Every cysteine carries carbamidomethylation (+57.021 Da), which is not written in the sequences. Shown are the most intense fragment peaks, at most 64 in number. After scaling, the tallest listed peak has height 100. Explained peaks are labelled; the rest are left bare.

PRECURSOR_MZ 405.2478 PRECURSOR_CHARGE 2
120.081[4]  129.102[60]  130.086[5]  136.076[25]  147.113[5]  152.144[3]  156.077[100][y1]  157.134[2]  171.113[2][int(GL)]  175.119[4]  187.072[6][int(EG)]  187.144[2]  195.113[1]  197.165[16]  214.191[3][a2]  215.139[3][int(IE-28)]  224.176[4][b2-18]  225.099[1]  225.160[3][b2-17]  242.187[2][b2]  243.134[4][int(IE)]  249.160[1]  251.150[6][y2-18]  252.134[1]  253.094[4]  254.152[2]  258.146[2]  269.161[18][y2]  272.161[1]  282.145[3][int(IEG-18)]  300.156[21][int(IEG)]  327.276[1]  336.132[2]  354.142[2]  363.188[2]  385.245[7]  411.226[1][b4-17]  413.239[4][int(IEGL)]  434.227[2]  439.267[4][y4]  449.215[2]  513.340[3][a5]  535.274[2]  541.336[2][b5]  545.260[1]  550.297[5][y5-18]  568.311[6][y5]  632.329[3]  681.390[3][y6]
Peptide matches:
- KIEGLLH, probability 0.99
Error: +0.4 ppm; Taxon: Treponema denticola; Observed mass: 808.481 Da

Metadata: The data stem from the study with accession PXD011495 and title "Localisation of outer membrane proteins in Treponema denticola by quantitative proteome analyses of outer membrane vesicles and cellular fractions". In terms of species, the sample is from Treponema denticola ATCC 35405. Conditions of this sample: strain: ATCC 35405. Peptides were produced with trypsin as the protease. Setup: Q Exactive, HCD.